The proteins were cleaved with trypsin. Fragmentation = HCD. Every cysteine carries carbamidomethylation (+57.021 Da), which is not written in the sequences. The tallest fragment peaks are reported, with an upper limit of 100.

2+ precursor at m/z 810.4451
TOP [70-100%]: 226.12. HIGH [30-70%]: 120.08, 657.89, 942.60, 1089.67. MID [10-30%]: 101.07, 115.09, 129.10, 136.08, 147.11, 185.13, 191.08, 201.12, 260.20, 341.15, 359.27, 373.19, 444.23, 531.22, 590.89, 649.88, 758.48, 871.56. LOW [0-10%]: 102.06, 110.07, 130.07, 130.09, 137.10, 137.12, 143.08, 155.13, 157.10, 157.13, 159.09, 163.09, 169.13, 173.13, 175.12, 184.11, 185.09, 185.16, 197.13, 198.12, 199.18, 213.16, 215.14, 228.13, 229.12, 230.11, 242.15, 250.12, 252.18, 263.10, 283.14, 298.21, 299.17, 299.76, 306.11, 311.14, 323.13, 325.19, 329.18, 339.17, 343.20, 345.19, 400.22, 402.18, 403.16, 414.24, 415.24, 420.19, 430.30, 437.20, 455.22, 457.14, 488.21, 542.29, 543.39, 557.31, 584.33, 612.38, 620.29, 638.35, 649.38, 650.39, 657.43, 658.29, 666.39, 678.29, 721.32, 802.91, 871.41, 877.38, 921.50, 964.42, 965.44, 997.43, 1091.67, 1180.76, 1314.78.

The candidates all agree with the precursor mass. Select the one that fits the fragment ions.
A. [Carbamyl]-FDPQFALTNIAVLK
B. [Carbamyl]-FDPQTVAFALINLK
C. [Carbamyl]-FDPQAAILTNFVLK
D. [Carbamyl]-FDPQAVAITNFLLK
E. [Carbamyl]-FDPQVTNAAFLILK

A
The number of matched b and y ions is 17 for A, 9 for B, 10 for C, 9 for D and 9 for E.

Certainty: very strong
Annotation:
y1 147.11
y2 260.20
y3 359.27
y4 430.30
y5 543.39
y6 657.43
y7 758.48
y8 871.56
y9 942.60
y10 1089.67
y12 1314.78
y12++ 657.89
b1 191.08
b2 306.11
b3 403.16
b4 531.22
b5 678.29
y1-H2O 129.10
y1-NH3 130.09
y12-NH3++ 649.38
a1 163.09
int(LTN) 329.18
int(DPQ) 341.15
int(PQF) 373.19
int(ALTN) 400.22
int(PQFA) 444.23
int(DPQF) 488.21
int(PQFAL) 557.31
immonium Q 101.07
immonium F 120.08
y12-NH3++ isotope 649.88